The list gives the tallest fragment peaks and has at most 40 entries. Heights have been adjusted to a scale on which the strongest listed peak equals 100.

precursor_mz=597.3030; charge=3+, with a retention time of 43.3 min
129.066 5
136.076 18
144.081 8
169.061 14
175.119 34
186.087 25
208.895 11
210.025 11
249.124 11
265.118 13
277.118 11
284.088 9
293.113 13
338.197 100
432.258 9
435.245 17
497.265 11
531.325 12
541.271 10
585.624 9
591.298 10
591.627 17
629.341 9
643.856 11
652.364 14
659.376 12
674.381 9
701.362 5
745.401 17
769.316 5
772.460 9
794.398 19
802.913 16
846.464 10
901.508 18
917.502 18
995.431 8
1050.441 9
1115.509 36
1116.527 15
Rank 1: GQDADFRLPDTGVSRR (0.90)
Mods: none | Formula: C74H120N26O26 | Error: +0.3 ppm | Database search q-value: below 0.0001 | Species: Amycolatopsis mediterranei
Ion assignments: 169.061 [b2-NH3] | 175.119 [y1] | 186.087 [b2] | 284.088 [b3-NH3] | 338.197 [y6²⁺] | 497.265 [y13³⁺] | 591.298 [prec-H2O³⁺] | 591.627 [prec-NH3³⁺] | 643.856 [y11-NH3²⁺] | 652.364 [y11²⁺] | 701.362 [y12-NH3²⁺] | 745.401 [y13²⁺] | 794.398 [y14-NH3²⁺] | 802.913 [y14²⁺] | 1115.509 [b10]

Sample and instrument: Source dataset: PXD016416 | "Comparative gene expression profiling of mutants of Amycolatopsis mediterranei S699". Organism: Amycolatopsis mediterranei S699. The sample: material: cells. The peptides come from proteins digested with trypsin. Acquisition instrument: Q Exactive.